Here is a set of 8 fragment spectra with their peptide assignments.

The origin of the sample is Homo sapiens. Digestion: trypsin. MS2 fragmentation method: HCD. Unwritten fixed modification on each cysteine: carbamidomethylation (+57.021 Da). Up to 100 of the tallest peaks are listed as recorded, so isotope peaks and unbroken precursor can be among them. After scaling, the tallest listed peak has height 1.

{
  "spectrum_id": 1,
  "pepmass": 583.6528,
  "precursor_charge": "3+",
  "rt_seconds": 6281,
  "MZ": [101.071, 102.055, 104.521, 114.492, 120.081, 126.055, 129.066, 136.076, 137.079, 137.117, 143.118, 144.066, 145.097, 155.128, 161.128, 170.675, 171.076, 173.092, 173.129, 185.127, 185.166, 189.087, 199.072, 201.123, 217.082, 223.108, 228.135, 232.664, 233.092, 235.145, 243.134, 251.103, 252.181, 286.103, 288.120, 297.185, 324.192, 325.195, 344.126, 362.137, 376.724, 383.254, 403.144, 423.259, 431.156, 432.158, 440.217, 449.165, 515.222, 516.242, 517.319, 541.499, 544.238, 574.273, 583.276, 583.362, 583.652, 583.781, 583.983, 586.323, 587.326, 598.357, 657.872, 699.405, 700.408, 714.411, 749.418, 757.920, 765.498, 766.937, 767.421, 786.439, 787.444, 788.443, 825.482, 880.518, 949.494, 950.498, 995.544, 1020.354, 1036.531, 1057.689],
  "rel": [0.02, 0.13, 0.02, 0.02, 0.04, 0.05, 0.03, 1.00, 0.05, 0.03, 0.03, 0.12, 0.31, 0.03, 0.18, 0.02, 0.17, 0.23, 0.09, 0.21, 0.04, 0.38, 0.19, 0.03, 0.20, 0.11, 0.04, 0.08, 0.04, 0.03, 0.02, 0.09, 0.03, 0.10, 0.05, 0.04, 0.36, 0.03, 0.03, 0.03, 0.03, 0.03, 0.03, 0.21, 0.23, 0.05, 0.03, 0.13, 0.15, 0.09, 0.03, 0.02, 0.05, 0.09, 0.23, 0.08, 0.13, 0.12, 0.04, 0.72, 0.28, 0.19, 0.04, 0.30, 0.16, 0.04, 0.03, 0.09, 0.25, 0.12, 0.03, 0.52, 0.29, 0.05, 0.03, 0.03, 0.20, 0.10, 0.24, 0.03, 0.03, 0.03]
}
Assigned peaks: y3+ +IYK 423.259; y4+ +Y 586.323; y5+ +I 699.405; y6+ +S 786.439; y7+ +Y 949.494; y8+ +S 1036.531; int. YIY 440.217; Imm-E 102.055; Imm-Y 136.076; Imm-Y iso1 137.079; y4+ iso1 587.326; y5+ iso1 700.408; y6+ iso1 787.444; y6+ iso2 788.443; y7+ iso1 950.498
Proposed peptide: (+42.01)-RTRKESYSIYIYK
Chance of being right: 0.90
Elemental formula: C80H125N21O23; Precursor error: +6.2 ppm; Explained intensity: 40%; Protein match: Histone H2B type 1-A (H2BC1, Q96A08); Organism: Homo sapiens

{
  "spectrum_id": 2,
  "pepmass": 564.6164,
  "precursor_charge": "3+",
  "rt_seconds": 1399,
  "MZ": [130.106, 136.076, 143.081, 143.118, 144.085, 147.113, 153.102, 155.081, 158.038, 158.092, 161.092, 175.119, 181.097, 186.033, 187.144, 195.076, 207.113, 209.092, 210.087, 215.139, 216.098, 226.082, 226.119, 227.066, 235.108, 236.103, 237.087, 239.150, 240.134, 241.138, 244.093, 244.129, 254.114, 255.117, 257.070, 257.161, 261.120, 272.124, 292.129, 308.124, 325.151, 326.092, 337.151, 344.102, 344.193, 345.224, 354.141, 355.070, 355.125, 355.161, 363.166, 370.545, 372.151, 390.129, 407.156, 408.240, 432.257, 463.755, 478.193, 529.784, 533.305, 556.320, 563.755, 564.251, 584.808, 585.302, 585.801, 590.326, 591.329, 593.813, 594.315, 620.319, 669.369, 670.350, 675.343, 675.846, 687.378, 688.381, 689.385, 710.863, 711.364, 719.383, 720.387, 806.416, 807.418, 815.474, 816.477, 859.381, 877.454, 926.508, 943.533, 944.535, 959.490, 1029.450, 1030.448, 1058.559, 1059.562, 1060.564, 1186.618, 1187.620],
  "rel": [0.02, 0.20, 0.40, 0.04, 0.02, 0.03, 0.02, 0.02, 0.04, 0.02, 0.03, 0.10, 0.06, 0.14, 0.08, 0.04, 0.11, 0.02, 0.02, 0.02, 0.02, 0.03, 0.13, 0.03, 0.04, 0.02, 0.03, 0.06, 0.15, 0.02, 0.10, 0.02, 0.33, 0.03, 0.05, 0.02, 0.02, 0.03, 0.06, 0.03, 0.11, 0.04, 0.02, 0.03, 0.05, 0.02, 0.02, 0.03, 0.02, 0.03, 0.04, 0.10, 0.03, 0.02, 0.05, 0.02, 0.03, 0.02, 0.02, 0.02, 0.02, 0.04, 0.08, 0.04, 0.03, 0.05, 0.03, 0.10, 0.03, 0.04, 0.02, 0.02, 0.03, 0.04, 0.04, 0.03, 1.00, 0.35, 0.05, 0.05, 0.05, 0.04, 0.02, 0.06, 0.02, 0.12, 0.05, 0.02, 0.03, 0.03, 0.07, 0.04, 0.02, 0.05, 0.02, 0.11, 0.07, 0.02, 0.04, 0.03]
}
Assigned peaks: y1+ +R 175.119; y3+ +GL 345.224; y4+ +S 432.257; y5+ +T 533.305; y6+ +G 590.326; y7+ +P 687.378; y7++ 344.193; y8+ +K 815.474; y8++ 408.240; y9+ +Q 943.533; y10+ +D 1058.559; y10++ 529.784; y11+ +Q 1186.618; y11++ 593.813; y12++ +Y 675.343; y13++ +A 710.863; b2+ +(+42.01)-TQ 272.124; y1-NH3+ 158.092; y7-H2O+ 669.369; y7-NH3+ 670.350; y9-NH3+ 926.508; y9-NH3++ 463.755; y11-H2O++ 584.808; y11-NH3++ 585.302; b2-H2O+ 254.114; b3-H2O+ 325.151; a2+ 244.129; int. PG 155.081; int. AY-CO 207.113; int. QD-CO 216.098; int. AY 235.108; int. QD 244.093; int. QK 257.161; int. YQ 292.129; int. QAY 363.166; int. QDQ 372.151; int. YQD 407.156; int. AYQD 478.193; Imm-Y 136.076; b2-H2O+ iso1 255.117; y11-NH3++ iso1 585.801; y6+ iso1 591.329; y11++ iso1 594.315; y12++ iso1 675.846; y7+ iso1 688.381; y7+ iso2 689.385; y13++ iso1 711.364; y8+ iso1 816.477; y9+ iso1 944.535; y10+ iso1 1059.562; y10+ iso2 1060.564; y11+ iso1 1187.620
Proposed peptide: (+42.01)-TQAYQDQKPGTSGLR
Chance of being right: 0.99
Elemental formula: C71H114N22O26; Precursor error: -0.1 ppm; Explained intensity: 64%; Protein match: Phosphoglucomutase-1 (PGM1, P36871); Organism: Homo sapiens

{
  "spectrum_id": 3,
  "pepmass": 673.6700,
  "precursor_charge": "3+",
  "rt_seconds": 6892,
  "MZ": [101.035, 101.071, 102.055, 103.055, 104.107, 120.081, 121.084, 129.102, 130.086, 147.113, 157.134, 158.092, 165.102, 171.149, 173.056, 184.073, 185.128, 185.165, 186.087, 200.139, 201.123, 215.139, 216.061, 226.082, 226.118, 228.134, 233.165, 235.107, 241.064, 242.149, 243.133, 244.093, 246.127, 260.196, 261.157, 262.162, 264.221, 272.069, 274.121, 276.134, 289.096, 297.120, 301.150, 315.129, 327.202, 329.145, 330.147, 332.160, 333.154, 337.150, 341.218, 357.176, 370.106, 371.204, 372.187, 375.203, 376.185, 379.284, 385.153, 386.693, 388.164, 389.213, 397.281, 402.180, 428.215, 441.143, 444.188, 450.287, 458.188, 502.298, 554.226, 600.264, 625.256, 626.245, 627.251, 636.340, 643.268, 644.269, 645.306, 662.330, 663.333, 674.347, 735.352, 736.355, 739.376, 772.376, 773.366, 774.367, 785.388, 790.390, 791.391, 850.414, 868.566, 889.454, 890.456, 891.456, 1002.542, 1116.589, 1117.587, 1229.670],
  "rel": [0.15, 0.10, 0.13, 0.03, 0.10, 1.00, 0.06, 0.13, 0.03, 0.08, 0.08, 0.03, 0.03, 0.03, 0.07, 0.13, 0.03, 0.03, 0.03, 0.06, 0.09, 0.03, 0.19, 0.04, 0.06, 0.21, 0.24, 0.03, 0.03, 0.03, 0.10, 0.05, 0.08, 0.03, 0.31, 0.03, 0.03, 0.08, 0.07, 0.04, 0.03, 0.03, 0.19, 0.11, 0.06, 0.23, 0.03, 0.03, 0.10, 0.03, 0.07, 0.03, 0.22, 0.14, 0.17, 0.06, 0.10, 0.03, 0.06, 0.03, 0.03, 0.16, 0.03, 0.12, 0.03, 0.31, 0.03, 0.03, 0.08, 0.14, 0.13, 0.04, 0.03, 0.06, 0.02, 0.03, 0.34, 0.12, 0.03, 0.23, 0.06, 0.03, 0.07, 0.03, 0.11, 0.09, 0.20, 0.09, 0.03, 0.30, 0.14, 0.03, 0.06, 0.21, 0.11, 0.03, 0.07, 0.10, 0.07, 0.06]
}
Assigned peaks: y1+ +K 147.113; y2+ +N 261.157; y3+ +Q 389.213; y4+ +I 502.298; y5+ +C 662.330; y6+ +Q 790.390; y7+ +V 889.454; y8+ +L 1002.542; y9+ +N 1116.589; y10+ +L 1229.670; b1+ +(+43.01)-G 101.035; b2+ +D 216.061; b3+ +L 329.145; b4+ +E 458.188; b6+ +NA 643.268; y1-H2O+ 129.102; y1-NH3+ 130.086; y3-H2O+ 371.204; y3-NH3+ 372.187; y5-NH3+ 645.306; y6-NH3+ 773.366; b5-H2O+ 554.226; b6-H2O+ 625.256; b6-NH3+ 626.245; a3+ 301.150; int. NA-CO 158.092; int. NA 186.087; int. LN-CO 200.139; int. LE-CO 215.139; int. EN-H2O 226.082; int. LN 228.134; int. IQ 242.149; int. LE 243.133; int. EN 244.093; int. CI-CO 246.127; int. CI 274.121; int. QC 289.096; int. ENA-H2O 297.120; int. ENA 315.129; int. NLV 327.202; int. NAF 333.154; int. LNL 341.218; int. LEN 357.176; int. FLN 375.203; int. VQC 388.164; int. QCI 402.180; int. LENA 428.215; Imm-Q 101.071; Imm-E 102.055; Imm-F 120.081; Imm-F iso1 121.084; y2+ iso1 262.162; b3+ iso1 330.147; b6-NH3+ iso1 627.251; b6+ iso1 644.269; y5+ iso1 663.333; y6-NH3+ iso1 774.367; y6+ iso1 791.391; y7+ iso1 890.456; y7+ iso2 891.456; y9+ iso1 1117.587
Proposed peptide: (+43.01)-GDLENAFLNLVQCIQNK
Chance of being right: 0.99
Elemental formula: C86H139N25O29S; Precursor error: -0.5 ppm; Explained intensity: 74%; Protein match: Annexin A2 (ANXA2, P07355); Organism: Homo sapiens

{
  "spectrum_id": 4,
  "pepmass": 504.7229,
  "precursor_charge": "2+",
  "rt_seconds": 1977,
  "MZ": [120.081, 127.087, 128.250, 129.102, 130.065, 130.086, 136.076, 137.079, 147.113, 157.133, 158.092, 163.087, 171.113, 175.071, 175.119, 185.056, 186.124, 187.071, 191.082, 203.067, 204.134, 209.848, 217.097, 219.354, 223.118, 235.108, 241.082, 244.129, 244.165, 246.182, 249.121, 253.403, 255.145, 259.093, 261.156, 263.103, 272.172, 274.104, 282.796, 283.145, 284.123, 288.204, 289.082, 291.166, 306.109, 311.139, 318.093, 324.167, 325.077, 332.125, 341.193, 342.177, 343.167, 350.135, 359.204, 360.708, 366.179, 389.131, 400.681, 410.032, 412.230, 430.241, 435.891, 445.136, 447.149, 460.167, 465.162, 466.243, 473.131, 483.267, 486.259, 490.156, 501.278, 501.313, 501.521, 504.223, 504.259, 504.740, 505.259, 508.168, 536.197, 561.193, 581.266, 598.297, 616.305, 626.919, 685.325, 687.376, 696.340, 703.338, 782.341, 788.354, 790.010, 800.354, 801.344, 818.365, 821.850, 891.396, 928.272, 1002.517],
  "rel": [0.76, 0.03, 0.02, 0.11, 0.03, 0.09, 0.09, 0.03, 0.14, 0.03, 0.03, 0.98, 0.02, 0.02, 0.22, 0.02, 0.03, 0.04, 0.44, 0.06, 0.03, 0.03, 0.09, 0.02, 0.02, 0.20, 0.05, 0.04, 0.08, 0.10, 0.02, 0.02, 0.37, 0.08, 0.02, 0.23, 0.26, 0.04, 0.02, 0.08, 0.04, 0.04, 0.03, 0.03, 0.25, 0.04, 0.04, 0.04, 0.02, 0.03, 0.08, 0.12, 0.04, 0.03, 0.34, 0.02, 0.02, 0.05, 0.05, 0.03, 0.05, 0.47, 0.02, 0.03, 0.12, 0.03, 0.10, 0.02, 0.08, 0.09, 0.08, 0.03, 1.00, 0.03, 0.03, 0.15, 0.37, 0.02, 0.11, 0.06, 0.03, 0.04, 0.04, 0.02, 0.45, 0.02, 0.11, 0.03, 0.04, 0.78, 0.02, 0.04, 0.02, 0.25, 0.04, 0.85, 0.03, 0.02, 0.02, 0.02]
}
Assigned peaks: y1+ +R 175.119; y2+ +P 272.172; y3+ +S 359.204; y4+ +A 430.241; y5+ +A 501.278; y6+ +D 616.305; y7+ +S 703.338; y8+ +D 818.365; b1+ +(+43.01)-F 191.082; b2+ +D 306.109; b4+ +SD 508.168; y1-NH3+ 158.092; y2-NH3+ 255.145; y3-H2O+ 341.193; y3-NH3+ 342.177; y4-H2O+ 412.230; y5-H2O+ 483.267; y6-H2O+ 598.297; y7-H2O+ 685.325; y7-H2O++ 343.167; y8-H2O+ 800.354; y8-NH3+ 801.344; y8-H2O++ 400.681; b4-H2O+ 490.156; b5-H2O+ 561.193; a1+ 163.087; int. DS-CO 175.071; int. DS-H2O 185.056; int. DA 187.071; int. DS 203.067; int. SDA 274.104; int. DSD 318.093; int. DSDA 389.131; Imm-F 120.081
Proposed peptide: (+43.01)-FDSDAASPR
Chance of being right: 0.99
Elemental formula: C41H61N13O17; Precursor error: +0.4 ppm; Explained intensity: 70%

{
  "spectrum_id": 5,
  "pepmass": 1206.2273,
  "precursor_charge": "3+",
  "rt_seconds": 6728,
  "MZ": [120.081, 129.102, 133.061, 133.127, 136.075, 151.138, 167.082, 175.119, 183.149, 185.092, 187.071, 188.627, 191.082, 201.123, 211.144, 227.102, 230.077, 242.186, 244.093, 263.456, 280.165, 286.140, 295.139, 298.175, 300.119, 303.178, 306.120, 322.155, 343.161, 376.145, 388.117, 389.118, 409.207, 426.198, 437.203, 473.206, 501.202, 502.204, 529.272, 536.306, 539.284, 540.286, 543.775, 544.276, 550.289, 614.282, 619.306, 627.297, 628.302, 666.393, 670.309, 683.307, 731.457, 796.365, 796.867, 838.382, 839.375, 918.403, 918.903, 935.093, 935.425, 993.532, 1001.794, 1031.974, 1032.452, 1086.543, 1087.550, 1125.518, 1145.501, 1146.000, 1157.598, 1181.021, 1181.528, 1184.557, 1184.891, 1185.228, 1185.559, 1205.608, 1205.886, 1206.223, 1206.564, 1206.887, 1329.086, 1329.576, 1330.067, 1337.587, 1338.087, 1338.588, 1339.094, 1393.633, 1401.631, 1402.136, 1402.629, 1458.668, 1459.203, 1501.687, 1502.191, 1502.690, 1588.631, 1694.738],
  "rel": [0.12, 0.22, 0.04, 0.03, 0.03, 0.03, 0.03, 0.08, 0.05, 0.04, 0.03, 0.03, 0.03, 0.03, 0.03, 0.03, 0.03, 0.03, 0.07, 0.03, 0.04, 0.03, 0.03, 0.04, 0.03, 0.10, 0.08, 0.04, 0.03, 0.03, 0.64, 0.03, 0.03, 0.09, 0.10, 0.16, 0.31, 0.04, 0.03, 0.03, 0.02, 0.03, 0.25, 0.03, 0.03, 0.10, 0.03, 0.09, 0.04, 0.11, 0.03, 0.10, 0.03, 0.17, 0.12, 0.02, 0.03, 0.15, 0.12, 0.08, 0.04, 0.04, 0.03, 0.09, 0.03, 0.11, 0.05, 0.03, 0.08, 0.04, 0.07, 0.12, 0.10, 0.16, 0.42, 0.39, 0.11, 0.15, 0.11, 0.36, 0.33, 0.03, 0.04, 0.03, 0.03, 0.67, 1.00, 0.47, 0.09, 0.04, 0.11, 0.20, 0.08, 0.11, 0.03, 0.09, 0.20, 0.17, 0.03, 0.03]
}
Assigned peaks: y1+ +R 175.119; y2+ +Q 303.178; y4+ +PE 529.272; y8+ 1086.543; y8++ 543.775; y13++ 796.365; y15++ +ED 918.403; y17++ +LD 1032.452; y19++ +PE 1145.501; y20++ +A 1181.021; y23++ +PSE 1337.587; y24++ +K 1401.631; y26++ +SL 1501.687; b25-H2O++ 1393.633; Imm-F 120.081; y8++ iso1 544.276; y13++ iso1 796.867; y15++ iso1 918.903; y8+ iso1 1087.550; y19++ iso1 1146.000; y20++ iso1 1181.528; y23++ iso1 1338.087; y23++ iso2 1338.588; y23++ iso3 1339.094; y24++ iso1 1402.136; y24++ iso2 1402.629; y26++ iso1 1502.191; y26++ iso2 1502.690
Proposed peptide: QEMLLSLKPSEAPELDEDEGFGDWSQRPEQR
Chance of being right: 0.90
Elemental formula: C155H238N42O56S; Precursor error: -5.2 ppm; Explained intensity: 44%; Protein match: Lymphocyte-specific protein 1 (LSP1, P33241); Organism: Homo sapiens

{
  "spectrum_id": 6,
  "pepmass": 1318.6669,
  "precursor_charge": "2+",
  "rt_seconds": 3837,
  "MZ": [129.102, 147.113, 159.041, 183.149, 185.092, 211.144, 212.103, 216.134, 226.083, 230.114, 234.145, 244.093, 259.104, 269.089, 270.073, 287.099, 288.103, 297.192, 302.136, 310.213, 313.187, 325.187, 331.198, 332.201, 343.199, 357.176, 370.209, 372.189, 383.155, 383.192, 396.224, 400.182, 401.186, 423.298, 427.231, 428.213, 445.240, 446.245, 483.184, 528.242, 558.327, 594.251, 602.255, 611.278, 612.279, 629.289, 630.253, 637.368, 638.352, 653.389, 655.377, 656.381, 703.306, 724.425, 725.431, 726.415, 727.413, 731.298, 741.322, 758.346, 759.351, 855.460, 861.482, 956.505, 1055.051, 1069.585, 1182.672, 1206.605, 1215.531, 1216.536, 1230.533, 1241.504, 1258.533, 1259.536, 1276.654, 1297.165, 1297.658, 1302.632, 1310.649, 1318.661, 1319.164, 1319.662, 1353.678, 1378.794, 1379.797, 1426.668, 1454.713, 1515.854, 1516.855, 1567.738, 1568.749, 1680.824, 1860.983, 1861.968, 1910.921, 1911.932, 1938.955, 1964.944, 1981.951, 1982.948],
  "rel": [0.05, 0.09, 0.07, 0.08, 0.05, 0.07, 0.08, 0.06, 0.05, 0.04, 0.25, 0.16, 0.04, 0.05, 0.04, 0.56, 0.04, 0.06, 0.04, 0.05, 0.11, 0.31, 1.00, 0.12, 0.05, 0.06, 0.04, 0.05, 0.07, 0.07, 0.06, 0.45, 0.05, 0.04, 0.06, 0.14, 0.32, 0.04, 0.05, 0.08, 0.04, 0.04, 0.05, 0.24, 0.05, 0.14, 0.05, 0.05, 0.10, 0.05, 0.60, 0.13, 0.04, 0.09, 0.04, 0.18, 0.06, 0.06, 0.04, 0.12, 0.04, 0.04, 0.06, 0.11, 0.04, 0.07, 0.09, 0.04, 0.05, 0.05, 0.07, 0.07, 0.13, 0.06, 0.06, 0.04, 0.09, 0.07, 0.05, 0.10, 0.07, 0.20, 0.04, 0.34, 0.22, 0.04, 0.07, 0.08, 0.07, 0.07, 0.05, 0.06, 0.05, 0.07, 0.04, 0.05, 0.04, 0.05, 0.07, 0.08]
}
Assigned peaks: y1+ +K 147.113; y2+ +S 234.145; y3+ +P 331.198; y4+ +N 445.240; y5+ +L 558.327; y6+ +P 655.377; y7+ +A 726.415; y8+ +E 855.460; y9+ +T 956.505; y10+ +L 1069.585; y11+ +L 1182.672; y13+ +PV 1378.794; y14+ +H 1515.854; y17+ +SEE 1860.983; y19++ +TF 1055.051; b1+ +(+43.01)-D 159.041; b2+ +Q 287.099; b3+ +L 400.182; b4+ +Q 528.242; b5+ +T 629.289; b10+ 1258.533; b13+ +PVL 1567.738; b14+ +L 1680.824; b16+ +TE 1910.921; b17+ +A 1981.951; y1-H2O+ 129.102; y2-H2O+ 216.134; y3-H2O+ 313.187; y4-H2O+ 427.231; y4-NH3+ 428.213; y6-H2O+ 637.368; y6-NH3+ 638.352; b2-H2O+ 269.089; b2-NH3+ 270.073; b3-NH3+ 383.155; b5-H2O+ 611.278; b6-H2O+ 758.346; b10-NH3+ 1241.504; a2+ 259.104; a3+ 372.189; a10+ 1230.533; precursor++ 1318.661; int. PL-CO 183.149; int. PS 185.092; int. PL 211.144; int. NP 212.103; int. QT 230.114; int. TEA 302.136; int. PVL 310.213; int. PLN 325.187; int. LQT 343.199; int. QLQ 370.209; int. APLN 396.224; int. PVLL 423.298; int. SEEH 483.184; int. PVLLTE 653.389; b2+ iso1 288.103; y3+ iso1 332.201; b3+ iso1 401.186; y4+ iso1 446.245; b5-H2O+ iso1 612.279; y6+ iso1 656.381; y7+ iso1 727.413; b6-H2O+ iso1 759.351; b10+ iso1 1259.536; precursor++ iso1 1319.164; precursor++ iso2 1319.662; y13+ iso1 1379.797; y14+ iso1 1516.855; b13+ iso1 1568.749; b16+ iso1 1911.932; b17+ iso1 1982.948
Proposed peptide: (+43.01)-DQLQTFSEEHPVLLTEAPLNPSK
Chance of being right: 0.99
Elemental formula: C116H182N30O40; Precursor error: +2.4 ppm; Explained intensity: 84%; Protein match: Beta-centractin (ACTR1B, P42025); Organism: Homo sapiens

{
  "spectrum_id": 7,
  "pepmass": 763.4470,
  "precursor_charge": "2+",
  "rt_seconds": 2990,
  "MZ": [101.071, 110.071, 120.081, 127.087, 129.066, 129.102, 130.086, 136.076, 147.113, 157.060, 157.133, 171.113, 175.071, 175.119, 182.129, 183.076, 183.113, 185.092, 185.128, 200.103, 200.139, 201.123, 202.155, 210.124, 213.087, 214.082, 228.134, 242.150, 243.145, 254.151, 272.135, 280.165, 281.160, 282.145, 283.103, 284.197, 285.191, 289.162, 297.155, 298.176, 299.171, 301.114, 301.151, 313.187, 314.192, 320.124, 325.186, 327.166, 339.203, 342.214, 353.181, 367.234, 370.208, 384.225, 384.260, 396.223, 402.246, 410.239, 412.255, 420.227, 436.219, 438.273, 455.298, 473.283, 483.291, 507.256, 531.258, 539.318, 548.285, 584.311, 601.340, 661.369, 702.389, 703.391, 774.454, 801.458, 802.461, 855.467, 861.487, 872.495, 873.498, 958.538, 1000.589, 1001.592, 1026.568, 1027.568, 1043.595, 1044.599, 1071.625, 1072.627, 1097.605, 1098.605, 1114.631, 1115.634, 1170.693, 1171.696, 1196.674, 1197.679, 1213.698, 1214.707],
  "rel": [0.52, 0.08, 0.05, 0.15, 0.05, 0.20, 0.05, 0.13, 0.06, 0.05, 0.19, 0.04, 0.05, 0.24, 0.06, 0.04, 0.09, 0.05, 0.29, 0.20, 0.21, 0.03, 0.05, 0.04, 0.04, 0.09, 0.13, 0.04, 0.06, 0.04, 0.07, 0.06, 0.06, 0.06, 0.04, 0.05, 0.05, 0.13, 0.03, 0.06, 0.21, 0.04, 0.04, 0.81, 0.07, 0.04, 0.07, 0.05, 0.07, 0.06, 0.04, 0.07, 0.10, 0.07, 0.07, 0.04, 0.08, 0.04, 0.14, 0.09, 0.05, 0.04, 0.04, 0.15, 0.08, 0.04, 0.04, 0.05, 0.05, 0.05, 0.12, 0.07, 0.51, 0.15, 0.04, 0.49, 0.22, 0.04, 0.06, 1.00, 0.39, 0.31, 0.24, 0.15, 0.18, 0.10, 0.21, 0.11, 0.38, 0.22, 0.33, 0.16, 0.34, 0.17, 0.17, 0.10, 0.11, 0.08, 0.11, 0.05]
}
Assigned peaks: y1+ +R 175.119; y2+ +N 289.162; y3+ +L 402.246; y4+ +A 473.283; y5+ +Q 601.340; y6+ +T 702.389; y7+ +V 801.458; y8+ +A 872.495; y9+ +K(+43.01) 1043.595; y10+ +A 1114.631; y11+ +V 1213.698; b2+ +LA 185.128; b3+ +Q 313.187; b4+ +V 412.255; b5+ +A 483.291; y2-NH3+ 272.135; y5-NH3+ 584.311; y8-NH3+ 855.467; y9-NH3+ 1026.568; y10-NH3+ 1097.605; y11-NH3+ 1196.674; a2+ 157.133; a3+ 285.191; a4+ 384.260; a5+ 455.298; int. VA 171.113; int. VT-H2O 183.113; int. AQ 200.103; int. QV-CO 200.139; int. VT 201.123; int. QV 228.134; int. AK(+43.01) 243.145; int. AQV 299.171; int. TQA 301.151; int. VAK(+43.01) 342.214; int. AQVA 370.208; Imm-Q 101.071; b3+ iso1 314.192; y6+ iso1 703.391; y7+ iso1 802.461; y8+ iso1 873.498; y9-NH3+ iso1 1027.568; y9+ iso1 1044.599; y10-NH3+ iso1 1098.605; y10+ iso1 1115.634; y11-NH3+ iso1 1197.679; y11+ iso1 1214.707
Proposed peptide: LAQVAK(+43.01)AVTQALNR
Chance of being right: 0.99
Elemental formula: C65H116N22O20; Precursor error: +3.8 ppm; Explained intensity: 68%; Protein match: Talin-1 (TLN1, Q9Y490); Organism: Homo sapiens

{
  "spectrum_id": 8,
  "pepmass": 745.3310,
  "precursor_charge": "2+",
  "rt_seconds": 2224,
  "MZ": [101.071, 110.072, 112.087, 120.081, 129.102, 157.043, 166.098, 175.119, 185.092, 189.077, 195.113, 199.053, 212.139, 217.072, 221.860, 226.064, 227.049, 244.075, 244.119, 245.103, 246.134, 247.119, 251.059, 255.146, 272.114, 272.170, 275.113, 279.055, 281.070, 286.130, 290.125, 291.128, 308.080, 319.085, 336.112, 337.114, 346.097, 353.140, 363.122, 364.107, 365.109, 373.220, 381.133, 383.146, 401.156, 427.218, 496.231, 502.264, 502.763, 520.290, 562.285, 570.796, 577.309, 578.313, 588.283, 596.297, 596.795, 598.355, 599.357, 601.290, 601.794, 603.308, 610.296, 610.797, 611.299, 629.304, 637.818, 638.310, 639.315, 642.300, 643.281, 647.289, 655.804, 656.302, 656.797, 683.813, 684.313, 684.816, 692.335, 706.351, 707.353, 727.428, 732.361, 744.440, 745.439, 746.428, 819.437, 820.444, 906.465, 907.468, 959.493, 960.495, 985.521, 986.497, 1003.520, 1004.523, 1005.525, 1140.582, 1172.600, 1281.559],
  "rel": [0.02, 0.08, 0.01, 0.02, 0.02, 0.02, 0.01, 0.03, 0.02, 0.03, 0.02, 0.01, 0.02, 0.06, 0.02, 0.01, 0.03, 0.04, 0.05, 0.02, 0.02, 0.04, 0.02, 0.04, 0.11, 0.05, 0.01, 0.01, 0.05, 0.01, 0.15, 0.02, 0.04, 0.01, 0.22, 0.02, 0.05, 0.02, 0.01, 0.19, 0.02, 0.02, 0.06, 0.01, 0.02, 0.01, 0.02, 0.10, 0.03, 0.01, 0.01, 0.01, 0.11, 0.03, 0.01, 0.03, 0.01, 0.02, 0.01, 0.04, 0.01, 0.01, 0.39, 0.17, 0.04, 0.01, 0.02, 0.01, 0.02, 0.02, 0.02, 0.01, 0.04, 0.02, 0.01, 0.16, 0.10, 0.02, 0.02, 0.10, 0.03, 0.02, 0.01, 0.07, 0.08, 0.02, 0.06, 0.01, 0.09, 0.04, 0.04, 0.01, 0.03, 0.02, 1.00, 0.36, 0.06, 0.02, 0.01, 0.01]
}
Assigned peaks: y1+ +R 175.119; y2+ +P 272.170; y3+ +T 373.220; y4+ +F 520.290; y5+ +G 577.309; y6+ +E 706.351; y7+ +I 819.437; y8+ +S 906.465; y9+ +P 1003.520; y9++ 502.264; y10+ +H 1140.582; y10++ 570.796; y2-NH3+ 255.146; y9-NH3+ 986.497; y10-NH3++ 562.285; y11-NH3++ 642.300; int. PS 185.092; int. PSIE 427.218; Imm-H 110.072; Imm-R-NH3 112.087; Imm-F 120.081; y9++ iso1 502.763; y5+ iso1 578.313; y6+ iso1 707.353; y7+ iso1 820.444; y8+ iso1 907.468; y9+ iso1 1004.523; y9+ iso2 1005.525
Proposed peptide: (+42.01)-M(+15.99)CHPSIEGFTPR
Chance of being right: 0.99
Elemental formula: C63H96N18O20S2; Precursor error: -1.0 ppm; Explained intensity: 45%; Protein match: Carbamoyl-phosphate synthase [ammonia], mitochondrial (CPS1, P31327); Organism: Homo sapiens